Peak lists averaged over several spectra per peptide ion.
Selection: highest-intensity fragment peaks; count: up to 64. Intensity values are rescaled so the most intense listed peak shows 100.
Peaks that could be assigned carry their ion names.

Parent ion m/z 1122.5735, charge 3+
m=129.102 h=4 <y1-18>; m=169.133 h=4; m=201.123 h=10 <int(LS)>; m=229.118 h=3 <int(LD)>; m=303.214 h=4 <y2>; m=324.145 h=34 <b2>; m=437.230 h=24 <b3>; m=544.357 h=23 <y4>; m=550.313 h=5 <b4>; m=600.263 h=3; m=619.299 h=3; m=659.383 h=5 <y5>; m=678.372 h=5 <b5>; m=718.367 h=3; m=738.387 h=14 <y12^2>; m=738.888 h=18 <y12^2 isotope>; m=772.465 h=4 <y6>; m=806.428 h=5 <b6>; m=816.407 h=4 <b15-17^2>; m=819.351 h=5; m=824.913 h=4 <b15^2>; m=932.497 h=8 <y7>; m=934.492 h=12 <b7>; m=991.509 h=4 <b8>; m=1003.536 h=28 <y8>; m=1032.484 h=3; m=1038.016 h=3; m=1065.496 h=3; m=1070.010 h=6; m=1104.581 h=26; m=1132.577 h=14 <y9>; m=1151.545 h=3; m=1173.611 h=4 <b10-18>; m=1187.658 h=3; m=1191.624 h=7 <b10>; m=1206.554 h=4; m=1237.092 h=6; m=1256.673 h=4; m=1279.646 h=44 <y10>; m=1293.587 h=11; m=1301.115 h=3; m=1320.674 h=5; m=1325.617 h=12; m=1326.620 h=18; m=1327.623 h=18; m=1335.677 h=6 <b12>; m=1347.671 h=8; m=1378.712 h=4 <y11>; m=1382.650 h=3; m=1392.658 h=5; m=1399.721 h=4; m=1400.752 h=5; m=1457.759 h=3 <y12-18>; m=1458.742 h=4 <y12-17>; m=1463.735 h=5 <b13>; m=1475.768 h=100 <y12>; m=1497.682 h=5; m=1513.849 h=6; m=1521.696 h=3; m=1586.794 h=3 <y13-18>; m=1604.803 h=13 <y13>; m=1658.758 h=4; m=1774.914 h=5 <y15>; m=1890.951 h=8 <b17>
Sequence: WHLLQQQGLSGSQQGLEPVFEAC[Carbamidomethyl]LDQLRK (very high, 98%)
Modifications: carbamidomethylation on C23 | Chemical formula: C148H233N43O45S | Monoisotopic mass: 3364.6986 Da | Intensity explained: 70% | From protein: Keratin, type II cytoskeletal 78 (KRT78, Q8N1N4) | Position in protein: 143-171 | Protein's organism: Homo sapiens

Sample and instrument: The biological material was derived from Homo sapiens. Fragmentation technique: HCD.